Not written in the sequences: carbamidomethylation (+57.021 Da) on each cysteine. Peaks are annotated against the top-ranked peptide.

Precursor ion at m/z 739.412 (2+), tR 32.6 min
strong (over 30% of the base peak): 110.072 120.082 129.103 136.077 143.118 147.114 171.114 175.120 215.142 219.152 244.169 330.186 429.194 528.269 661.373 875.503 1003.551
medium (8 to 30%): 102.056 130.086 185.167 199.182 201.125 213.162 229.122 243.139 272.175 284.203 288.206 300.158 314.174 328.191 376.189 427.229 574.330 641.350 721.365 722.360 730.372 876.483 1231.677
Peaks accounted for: 175.120 is y1 | 288.206 is y2 | 574.330 is y6 | 661.373 is y7 | 875.503 is y9 | 1003.551 is y10 | 376.189 is b3 | 120.082 is Imm-F
Possible peptides:
  [+27.9949]-FVTVQTISGTGALR	more likely than not, 75%
  FVT[+27.9949]VQTISGTGALR	less likely, 15%
The fragments leave the site open.
Organism: Homo sapiens

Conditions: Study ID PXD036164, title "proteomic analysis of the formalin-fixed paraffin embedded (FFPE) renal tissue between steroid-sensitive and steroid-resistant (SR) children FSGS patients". Sample from Homo sapiens. Sample details: material: kidney biopsy, formalin-fixed paraffin-embedded; clinical group: focal segmental glomerulosclerosis (children). Proteins were proteolysed with trypsin. The instrument was Q Exactive HF, and the fragmentation method was HCD.